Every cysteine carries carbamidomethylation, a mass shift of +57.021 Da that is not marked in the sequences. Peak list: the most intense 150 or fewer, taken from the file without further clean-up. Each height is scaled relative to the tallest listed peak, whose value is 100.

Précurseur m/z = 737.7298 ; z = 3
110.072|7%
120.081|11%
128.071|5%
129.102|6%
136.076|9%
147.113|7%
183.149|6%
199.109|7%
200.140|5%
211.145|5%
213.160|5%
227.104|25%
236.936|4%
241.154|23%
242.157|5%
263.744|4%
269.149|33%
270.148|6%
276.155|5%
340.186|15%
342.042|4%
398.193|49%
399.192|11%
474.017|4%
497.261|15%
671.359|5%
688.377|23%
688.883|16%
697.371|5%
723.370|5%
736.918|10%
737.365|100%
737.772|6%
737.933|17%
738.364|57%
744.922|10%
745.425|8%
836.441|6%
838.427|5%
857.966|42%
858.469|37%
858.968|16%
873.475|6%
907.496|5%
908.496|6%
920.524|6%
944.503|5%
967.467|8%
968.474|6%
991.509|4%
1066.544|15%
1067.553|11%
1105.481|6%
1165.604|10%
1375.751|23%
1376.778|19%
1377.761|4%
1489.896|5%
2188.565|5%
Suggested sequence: (+26.02)-IEEVPELPLVVEDKVEGYK
Match probability: 0.85
Could also be: none
PTMs: an acetaldehyde adduct on the N-terminus | Mass error: -2.1 ppm | Source protein: Large ribosomal subunit protein uL4 (RPL4, P36578) | Species: Homo sapiens | Precursor neutral mass: 2210.168 Da
Ion assignments: y1 147.113, y7 838.427, y8 967.467, y9 1066.544, y10 1165.604, y12 1375.751, y12^2 688.377, y13^2 744.922, y15^2 857.966, y16^2 907.496, b2 269.149, b3 398.193, b4 497.261, b7 836.441, y1-18 129.102, a2 241.154, internal LP-28 183.149, internal PE-28 199.109, internal LP 211.145, internal LV 213.160, internal PE 227.104, internal PEL 340.186, Y immonium 136.076, a2 iso1 242.157, y12^2 iso1 688.883, y13^2 iso1 745.425, y15^2 iso1 858.469, y15^2 iso2 858.968, y8 iso1 968.474, y9 iso1 1067.553

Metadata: The sample was obtained from Homo sapiens. The sample: material: cell lysate affinity pull-down. The peptides result from digestion with trypsin. Recorded with HCD fragmentation (instrument: Q Exactive Plus).